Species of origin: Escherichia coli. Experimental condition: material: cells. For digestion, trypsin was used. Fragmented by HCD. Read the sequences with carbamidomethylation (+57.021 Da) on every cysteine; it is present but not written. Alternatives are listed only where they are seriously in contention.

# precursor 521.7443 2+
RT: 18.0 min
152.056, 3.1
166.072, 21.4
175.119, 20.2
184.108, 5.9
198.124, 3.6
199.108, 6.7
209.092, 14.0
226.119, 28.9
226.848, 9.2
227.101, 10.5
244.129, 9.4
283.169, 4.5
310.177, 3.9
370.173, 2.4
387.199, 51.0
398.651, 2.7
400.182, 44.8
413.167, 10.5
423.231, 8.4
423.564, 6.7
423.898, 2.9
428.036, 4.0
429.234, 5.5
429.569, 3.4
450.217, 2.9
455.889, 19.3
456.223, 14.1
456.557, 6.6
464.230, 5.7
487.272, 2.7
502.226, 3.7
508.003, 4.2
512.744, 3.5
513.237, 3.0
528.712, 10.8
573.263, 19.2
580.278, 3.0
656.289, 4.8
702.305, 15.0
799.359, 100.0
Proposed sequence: DKPEADPDR (confidence 99%)
PTMs: none | Chemical formula: C42H67N13O18 | Monoisotopic mass: 1041.4727 Da | Cleavages seen: 7 of 8 | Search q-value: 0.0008 | Species: Escherichia coli | Observed mass: 1041.474 Da | Peptide ends: one end was not made by the enzyme | Residues whose order the peaks leave open: P7-D8
Interpreted peaks: y7 799.36; y3 387.20; y7^2 400.18; b2-18 226.12; y1 175.12; y5 573.26; y6 702.31; int(PEAD) 413.17; b2-17 227.10; b2 244.13; y8^2 464.23; b6 656.29; y4 502.23; precursor-18^2 512.74; y3-17 370.17